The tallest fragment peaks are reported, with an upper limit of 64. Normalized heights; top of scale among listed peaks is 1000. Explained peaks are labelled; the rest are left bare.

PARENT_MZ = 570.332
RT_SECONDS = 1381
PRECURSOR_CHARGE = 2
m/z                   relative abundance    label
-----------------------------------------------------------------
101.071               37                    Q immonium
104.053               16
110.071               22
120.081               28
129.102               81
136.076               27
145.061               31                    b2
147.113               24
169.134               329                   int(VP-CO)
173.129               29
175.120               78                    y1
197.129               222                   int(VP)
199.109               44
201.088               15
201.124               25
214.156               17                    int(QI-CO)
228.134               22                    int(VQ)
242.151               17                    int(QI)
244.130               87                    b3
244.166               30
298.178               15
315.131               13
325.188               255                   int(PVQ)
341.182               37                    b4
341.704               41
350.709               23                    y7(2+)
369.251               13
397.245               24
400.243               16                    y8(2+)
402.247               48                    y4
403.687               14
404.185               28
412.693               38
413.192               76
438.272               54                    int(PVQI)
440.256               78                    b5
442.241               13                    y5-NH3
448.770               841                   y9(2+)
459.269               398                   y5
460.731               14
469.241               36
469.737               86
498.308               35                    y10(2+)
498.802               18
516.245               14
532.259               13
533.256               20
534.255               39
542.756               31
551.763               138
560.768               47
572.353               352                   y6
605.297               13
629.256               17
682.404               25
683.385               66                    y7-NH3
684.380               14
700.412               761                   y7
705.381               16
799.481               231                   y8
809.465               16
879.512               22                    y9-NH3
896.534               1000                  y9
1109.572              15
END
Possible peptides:
* SGVPVQIGGGIR (99%)
Mods: none | Monoisotopic mass: 1138.6459 Da | Bonds covered: 8 of 11 | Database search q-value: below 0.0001 | Taxon: Methanococcus maripaludis

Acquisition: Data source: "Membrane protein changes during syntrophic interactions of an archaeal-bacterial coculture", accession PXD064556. Species listed for the study: Nitratidesulfovibrio vulgaris str. Hildenborough and Methanococcus maripaludis S2. Sample conditions: treatment: monoculture; material: whole cells; medium: CCMA medium, anaerobic, 37 °C; time: stationary phase. Digested with trypsin. The fragmentation method was HCD, and the measurements were made on Orbitrap Exploris 480.